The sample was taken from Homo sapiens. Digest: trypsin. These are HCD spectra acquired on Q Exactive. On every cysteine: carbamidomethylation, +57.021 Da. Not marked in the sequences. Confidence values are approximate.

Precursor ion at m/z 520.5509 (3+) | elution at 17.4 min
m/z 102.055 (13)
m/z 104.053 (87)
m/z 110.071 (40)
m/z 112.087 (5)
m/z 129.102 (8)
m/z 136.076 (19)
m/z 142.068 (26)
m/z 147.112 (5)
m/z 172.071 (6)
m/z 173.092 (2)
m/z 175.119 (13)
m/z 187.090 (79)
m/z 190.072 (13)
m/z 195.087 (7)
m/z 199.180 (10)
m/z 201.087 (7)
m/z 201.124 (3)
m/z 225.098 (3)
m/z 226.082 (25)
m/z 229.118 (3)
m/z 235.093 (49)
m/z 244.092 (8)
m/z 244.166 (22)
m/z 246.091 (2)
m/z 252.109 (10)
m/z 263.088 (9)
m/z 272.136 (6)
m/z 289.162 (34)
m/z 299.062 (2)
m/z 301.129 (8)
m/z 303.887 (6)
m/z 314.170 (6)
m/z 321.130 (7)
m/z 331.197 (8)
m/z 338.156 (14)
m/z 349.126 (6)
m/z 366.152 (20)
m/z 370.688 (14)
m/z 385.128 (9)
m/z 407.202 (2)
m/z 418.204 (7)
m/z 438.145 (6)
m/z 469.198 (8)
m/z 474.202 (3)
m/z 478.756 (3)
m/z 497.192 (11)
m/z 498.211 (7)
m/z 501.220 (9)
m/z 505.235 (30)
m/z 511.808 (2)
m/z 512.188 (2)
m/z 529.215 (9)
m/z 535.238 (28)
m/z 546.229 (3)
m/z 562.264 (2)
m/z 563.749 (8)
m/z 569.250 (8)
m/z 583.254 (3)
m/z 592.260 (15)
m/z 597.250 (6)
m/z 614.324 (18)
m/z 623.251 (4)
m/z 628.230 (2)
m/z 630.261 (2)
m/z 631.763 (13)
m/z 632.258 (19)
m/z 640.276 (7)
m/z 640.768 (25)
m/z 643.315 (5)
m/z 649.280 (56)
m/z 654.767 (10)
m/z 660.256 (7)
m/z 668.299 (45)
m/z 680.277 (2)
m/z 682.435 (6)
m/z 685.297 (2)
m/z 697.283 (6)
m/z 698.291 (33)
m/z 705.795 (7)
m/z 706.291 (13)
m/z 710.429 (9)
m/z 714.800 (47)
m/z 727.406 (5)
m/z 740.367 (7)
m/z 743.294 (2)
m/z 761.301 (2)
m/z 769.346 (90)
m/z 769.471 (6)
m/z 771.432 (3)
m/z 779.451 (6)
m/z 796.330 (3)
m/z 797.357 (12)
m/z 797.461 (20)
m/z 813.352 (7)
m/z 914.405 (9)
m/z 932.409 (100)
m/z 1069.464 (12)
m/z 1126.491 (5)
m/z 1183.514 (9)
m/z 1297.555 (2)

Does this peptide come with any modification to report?
No.

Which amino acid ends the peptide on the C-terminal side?
Arginine [R].

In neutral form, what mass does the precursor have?
1558.631 Da; that is (m/z − 1.00728) times 3.

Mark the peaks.
175.119 [y(1) +R], 289.162 [y(2) +N], 418.204 [y(3) +E], 505.235 [y(4) +S], 668.299 [y(5) +Y], 769.346 [y(6) +T], 932.409 [y(7) +Y], 1069.464 [y(8) +H], 535.238 [y(8) 2+], 1126.491 [y(9) +G], 563.749 [y(9) 2+], 1183.514 [y(10) +G], 592.260 [y(10) 2+], 1297.555 [y(11) +N], 649.280 [y(11) 2+], 714.800 [y(12) 2+ +M], 263.088 [b(2) +MM], 628.230 [b(6)], 272.136 [y(2)-NH3], 914.405 [y(7)-H2O], 583.254 [y(10)-H2O 2+], 640.276 [y(11)-H2O 2+], 640.768 [y(11)-NH3 2+], 705.795 [y(12)-H2O 2+], 706.291 [y(12)-NH3 2+], 235.093 [a(2)], 172.071 [internal-NG], 195.087 [internal-GH], 226.082 [internal-EN-H2O], 244.092 [internal-EN], 246.091 [internal-MN], 252.109 [internal-GGH], 301.129 [internal-HY], 366.152 [internal-NGGH], 102.055 [immonium E], 104.053 [immonium M], 110.071 [immonium H], 112.087 [immonium R-NH3], 136.076 [immonium Y]

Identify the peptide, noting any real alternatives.
- MMNGGHYTYSENR (99%)

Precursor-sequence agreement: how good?
Theory gives m/z 520.5504; the error is then +1.0 ppm.